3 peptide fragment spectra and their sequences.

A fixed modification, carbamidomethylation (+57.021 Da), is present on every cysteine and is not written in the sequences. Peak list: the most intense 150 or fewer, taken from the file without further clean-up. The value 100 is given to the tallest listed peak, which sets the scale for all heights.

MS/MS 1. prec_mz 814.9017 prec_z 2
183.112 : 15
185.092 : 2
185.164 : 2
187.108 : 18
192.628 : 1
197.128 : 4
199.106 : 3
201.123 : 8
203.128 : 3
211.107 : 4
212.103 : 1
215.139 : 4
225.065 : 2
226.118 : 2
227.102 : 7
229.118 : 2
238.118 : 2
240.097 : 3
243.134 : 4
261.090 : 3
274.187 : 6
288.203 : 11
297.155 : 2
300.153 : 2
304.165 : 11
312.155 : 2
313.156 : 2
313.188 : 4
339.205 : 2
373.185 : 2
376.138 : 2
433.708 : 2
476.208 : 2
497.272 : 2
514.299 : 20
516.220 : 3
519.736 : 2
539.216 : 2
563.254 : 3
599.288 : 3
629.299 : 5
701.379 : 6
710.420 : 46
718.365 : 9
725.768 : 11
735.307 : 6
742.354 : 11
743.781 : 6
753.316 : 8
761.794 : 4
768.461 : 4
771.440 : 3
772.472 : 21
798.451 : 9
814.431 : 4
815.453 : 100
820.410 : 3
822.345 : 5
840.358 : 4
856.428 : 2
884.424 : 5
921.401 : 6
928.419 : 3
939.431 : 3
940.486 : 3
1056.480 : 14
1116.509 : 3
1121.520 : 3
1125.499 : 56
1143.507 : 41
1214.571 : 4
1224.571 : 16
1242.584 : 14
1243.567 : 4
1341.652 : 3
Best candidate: LW[Trp->Kynurenin]SVDHGEQSVVTAP
Match probability: 85%
Elemental formula: C71H109N19O25 | Bonds covered: 8 of 14
Peak identities: 1125.499 -> b10-H2O, 1143.507 -> b10, 187.108 -> y2, 1224.571 -> b11-H2O, 1056.480 -> b9, 1242.584 -> b11, 304.165 -> b2, 742.354 -> b6, 701.379 -> y7, 928.419 -> b8, 1341.652 -> b12, 563.254 -> b10-H2O 2+, 1121.520 -> y11-H2O, 373.185 -> b3-H2O, 519.736 -> b9-H2O 2+

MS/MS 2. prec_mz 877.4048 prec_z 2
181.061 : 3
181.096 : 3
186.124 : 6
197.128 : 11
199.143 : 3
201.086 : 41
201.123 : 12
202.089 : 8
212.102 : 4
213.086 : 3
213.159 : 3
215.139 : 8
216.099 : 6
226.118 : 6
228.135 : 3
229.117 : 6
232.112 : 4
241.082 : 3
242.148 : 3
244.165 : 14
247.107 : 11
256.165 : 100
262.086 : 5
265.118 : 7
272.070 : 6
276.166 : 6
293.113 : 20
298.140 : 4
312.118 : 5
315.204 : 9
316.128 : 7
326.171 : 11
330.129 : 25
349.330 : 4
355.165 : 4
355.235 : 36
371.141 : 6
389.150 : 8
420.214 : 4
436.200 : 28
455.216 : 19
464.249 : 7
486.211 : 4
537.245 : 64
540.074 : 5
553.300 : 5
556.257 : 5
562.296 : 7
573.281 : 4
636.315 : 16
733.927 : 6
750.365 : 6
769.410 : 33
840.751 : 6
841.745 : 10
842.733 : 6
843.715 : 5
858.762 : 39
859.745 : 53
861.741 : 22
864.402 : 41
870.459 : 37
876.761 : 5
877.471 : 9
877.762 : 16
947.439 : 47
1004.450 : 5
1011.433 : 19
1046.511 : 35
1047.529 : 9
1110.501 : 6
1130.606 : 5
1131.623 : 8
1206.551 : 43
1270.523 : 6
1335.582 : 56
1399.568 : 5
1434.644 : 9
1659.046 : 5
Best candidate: [Carbamyl]-LVVECVM[Oxidation]NNVTCTR
Match probability: 85%
Elemental formula: C69H120N22O25S3 | Bonds covered: 11 of 13
Peak identities: 256.165 -> b2, 537.245 -> y4, 1335.582 -> y11-CH4SO, 947.439 -> y8-CH4SO, 864.402 -> y7, 355.235 -> b3, 436.200 -> y3, 1011.433 -> y8, 636.315 -> y5, 1434.644 -> y12-CH4SO, 389.150 -> int. VEC, 750.365 -> y6, 276.166 -> y2, 1110.501 -> y9, 1270.523 -> y10, 1399.568 -> y11, 1004.450 -> b8

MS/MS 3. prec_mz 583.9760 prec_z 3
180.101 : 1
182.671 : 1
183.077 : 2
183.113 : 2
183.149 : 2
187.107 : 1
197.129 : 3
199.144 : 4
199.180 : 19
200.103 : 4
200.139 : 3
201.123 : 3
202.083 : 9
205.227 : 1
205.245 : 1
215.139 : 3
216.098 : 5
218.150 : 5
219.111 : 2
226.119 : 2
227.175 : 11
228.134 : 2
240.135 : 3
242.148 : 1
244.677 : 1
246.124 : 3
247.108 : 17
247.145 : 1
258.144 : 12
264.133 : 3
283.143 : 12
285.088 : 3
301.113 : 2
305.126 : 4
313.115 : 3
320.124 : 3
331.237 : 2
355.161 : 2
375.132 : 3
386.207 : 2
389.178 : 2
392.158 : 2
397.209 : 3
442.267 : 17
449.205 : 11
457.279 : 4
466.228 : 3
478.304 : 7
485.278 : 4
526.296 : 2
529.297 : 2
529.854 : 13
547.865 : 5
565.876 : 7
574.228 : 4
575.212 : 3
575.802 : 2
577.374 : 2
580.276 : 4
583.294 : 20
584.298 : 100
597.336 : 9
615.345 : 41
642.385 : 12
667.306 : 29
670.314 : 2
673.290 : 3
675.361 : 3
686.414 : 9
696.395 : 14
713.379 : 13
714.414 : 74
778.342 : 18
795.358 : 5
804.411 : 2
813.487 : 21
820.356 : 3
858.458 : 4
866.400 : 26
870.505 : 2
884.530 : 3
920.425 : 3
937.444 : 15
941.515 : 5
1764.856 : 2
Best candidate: KTNLSAVVAAQSNW[Trp->Kynurenin]EK
Match probability: 90%
Elemental formula: C75H124N22O26 | Bonds covered: 9 of 15
Peak identities: 714.414 -> b7, 615.345 -> b6, 667.306 -> y5, 866.400 -> y7, 813.487 -> b8, 778.342 -> y6-NH3, 937.444 -> y8, 696.395 -> b7-H2O, 258.144 -> y2-H2O, 449.205 -> y3-NH3, 597.336 -> b6-H2O, 202.083 -> int. SN, 795.358 -> y6, 216.098 -> int. TN, 457.279 -> b4, 199.144 -> int. VV, 200.103 -> int. AQ, 305.126 -> int. NW[Trp->Kynurenin], 580.276 -> y4, 201.123 -> int. LS, 320.124 -> int. W[Trp->Kynurenin]E, 200.139 -> int. NL-CO, 466.228 -> y3, 920.425 -> y8-NH3, 884.530 -> b9, 228.134 -> int. NL, 389.178 -> y6-H2O 2+, 183.113 -> int. LS-H2O, 386.207 -> int. NLSA, 526.296 -> b5-H2O, 392.158 -> int. SNW[Trp->Kynurenin]

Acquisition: The sample was prepared from Homo sapiens. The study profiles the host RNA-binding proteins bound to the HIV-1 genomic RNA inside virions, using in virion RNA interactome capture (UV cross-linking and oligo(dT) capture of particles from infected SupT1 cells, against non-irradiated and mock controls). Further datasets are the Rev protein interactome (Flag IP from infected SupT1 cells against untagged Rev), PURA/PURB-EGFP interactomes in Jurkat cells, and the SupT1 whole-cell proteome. Digestion was done with trypsin. Note that the instrument was Q Exactive. Processing: isotope clusters collapsed and converted to charge 1; other peaks left as measured.